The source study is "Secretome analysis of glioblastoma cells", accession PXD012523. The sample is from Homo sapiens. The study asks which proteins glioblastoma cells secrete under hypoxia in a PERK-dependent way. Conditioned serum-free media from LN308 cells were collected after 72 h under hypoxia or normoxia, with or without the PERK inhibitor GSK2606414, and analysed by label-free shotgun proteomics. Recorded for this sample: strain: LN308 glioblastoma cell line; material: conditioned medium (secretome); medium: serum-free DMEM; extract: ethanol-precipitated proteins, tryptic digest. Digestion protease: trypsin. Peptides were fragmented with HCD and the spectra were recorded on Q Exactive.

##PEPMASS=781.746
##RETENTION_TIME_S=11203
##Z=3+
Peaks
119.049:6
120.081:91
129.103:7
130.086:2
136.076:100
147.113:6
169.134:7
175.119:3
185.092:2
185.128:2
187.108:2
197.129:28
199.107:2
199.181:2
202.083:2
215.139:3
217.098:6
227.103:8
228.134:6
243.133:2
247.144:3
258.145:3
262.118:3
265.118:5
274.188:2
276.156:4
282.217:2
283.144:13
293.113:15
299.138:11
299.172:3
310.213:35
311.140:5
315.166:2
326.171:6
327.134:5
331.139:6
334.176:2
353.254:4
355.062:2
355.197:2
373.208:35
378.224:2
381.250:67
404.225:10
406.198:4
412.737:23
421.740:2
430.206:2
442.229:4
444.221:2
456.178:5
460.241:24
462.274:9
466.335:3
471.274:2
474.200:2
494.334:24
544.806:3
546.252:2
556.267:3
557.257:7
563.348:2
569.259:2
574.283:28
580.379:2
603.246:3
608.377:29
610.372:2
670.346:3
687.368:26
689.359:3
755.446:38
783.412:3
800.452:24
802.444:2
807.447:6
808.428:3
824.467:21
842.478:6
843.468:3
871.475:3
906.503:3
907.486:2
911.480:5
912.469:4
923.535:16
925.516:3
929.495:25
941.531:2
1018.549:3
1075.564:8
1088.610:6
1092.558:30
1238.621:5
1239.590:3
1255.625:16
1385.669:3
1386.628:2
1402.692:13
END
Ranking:
* [+26.0157]-LGLALNFSVFYYEILNSPEK	90%
PTMs: an acetaldehyde adduct on the N-terminus; Theoretical neutral mass: 2342.2198 Da; Intensity explained: 85%; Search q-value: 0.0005; Measured neutral mass: 2342.216 Da; Order taken from the database: L1-G2
Ion assignments: [(147.113, "y1 +K"), (276.156, "y2 +E"), (373.208, "y3 +P"), (187.108, "y3^2+"), (460.241, "y4 +S"), (574.283, "y5 +N"), (687.368, "y6 +L"), (800.452, "y7 +I"), (929.495, "y8 +E"), (1092.558, "y9 +Y"), (1255.625, "y10 +Y"), (1402.692, "y11 +F"), (197.129, "b2 +[+26.0157]-LG"), (310.213, "b3 +L"), (381.250, "b4 +A"), (494.334, "b5 +L"), (608.377, "b6 +N"), (755.446, "b7 +F"), (842.478, "b8 +S"), (1088.610, "b10 +VF"), (129.103, "y1-H2O"), (130.086, "y1-NH3"), (258.145, "y2-H2O"), (355.197, "y3-H2O"), (442.229, "y4-H2O"), (557.257, "y5-NH3"), (670.346, "y6-NH3"), (911.480, "y8-H2O"), (912.469, "y8-NH3"), (1385.669, "y11-NH3"), (824.467, "b8-H2O"), (923.535, "b9-H2O"), (169.134, "a2"), (282.217, "a3"), (353.254, "a4"), (580.379, "a6"), (185.092, "internal SP"), (185.128, "internal LA"), (199.107, "internal PE-CO"), (202.083, "internal NS"), (215.139, "internal EI-CO"), (227.103, "internal PE"), (228.134, "internal LN"), (243.133, "internal EI"), (247.144, "internal VF"), (262.118, "internal NF"), (265.118, "internal YE-CO"), (283.144, "internal FY-CO"), (293.113, "internal YE"), (299.138, "internal YY-CO"), (299.172, "internal ALN"), (311.140, "internal FY"), (315.166, "internal LNS"), (327.134, "internal YY"), (334.176, "internal FSV"), (406.198, "internal YEI"), (456.178, "internal YYE"), (474.200, "internal FYY"), (569.259, "internal YYEI"), (603.246, "internal FYYE"), (120.081, "imm. F"), (136.076, "imm. Y")]